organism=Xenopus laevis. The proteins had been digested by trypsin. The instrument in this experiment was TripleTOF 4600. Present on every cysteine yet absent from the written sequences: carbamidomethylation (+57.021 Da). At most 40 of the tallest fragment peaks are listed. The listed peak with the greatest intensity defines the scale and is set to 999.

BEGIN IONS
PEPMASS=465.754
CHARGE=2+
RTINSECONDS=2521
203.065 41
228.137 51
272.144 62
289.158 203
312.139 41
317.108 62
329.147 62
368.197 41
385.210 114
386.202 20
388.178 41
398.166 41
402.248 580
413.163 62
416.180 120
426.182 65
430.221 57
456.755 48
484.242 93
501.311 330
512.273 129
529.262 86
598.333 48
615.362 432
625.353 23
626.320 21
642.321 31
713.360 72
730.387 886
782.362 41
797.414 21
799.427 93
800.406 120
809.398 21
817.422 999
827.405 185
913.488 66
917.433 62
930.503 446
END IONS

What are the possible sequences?
LSDNVINR
Chance of being right: 0.99

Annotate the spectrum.
mz,ion
203.065,internal SD
228.137,internal IN
289.158,y2
317.108,internal SDN
329.147,internal DNV
402.248,y3
413.163,b4-NH3
416.180,internal SDNV
456.755,precursor-H2O++
501.311,y4
529.262,b5
598.333,y5-NH3
615.362,y5
713.360,y6-NH3
730.387,y6
817.422,y7
930.503,precursor